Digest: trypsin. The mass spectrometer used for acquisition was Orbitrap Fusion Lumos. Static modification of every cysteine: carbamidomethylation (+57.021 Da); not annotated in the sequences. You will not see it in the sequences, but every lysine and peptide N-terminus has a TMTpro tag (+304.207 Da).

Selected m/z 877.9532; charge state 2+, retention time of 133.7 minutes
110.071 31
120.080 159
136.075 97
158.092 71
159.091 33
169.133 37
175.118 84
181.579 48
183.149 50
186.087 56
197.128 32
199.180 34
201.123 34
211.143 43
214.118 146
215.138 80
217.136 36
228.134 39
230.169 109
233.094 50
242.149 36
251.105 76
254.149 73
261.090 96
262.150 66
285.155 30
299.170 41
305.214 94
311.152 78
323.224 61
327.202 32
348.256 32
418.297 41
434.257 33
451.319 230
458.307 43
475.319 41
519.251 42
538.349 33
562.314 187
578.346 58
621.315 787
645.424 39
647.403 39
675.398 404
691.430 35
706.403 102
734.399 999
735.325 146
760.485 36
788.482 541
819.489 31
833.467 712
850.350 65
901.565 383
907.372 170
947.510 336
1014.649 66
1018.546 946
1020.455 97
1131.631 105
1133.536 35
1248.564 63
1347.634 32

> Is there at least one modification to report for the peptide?
No, there is none to report.

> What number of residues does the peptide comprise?
Residue count: 13.

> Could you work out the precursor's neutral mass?
Take the m/z, subtract 1.00728, multiply what remains by 2, and you get 1753.892 Da.

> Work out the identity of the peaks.
internal NA-CO 158.09
internal NA 186.09
internal LT-H2O 197.13
internal VN 214.12
internal LT 215.14
y2-H2O 233.09
y2 251.11
internal ME 261.09
internal VNA 285.16
internal NAI 299.17
cleaved tag 305.21
internal IVN 327.20
b3 621.32
a4 706.40
b4 734.40
b5 833.47
b6 947.51
b7 1018.55
b8 1131.63

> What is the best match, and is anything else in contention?
* SNDIVNAIMELTM: secure